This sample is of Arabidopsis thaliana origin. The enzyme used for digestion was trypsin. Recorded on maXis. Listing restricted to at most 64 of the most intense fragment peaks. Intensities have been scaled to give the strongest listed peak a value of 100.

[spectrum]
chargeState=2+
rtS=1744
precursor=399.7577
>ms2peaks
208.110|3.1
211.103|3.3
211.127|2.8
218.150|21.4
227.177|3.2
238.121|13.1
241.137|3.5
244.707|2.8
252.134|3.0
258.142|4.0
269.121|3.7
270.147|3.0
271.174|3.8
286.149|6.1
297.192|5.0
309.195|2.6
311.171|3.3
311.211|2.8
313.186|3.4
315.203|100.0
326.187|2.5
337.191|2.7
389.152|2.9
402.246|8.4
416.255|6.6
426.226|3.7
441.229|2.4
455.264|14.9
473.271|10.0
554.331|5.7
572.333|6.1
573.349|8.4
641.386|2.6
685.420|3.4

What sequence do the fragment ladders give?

Precursor (2+) at m/z 399.7577: neutral mass 797.501 Da.

From the C-terminus, the y series, with water plus one proton (19.018) as its origin:
y2 218.150: +199.132 = a mass that would fit A + K
y3 315.203: +97.053 = P
y4 416.255: +101.052 = T
y5 473.271: +57.016 = G
y6 572.333: +99.062 = V
y7 685.420: +113.087 = L/I
Taking the last y ion from MH+ leaves 113.09 = L/I

These steps get as far as LLVGTP<gap 199.132>, leaving the gaps open. Any L could be I.

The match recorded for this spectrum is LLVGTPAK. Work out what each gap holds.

199.132 Da is AK, whose residues add up to 199.132.
Its calculated mass is 797.501 Da, and the precursor gives 797.501.

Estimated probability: 99%
What each peak is: 218.150 y2, 315.203 y3, 416.255 y4, 473.271 y5, 572.333 y6, 685.420 y7, 227.177 b2, 297.192 y3-H2O, 455.264 y5-H2O, 554.331 y6-H2O, 252.134 TPA-H2O internal, 258.142 VGT internal, 270.147 TPA internal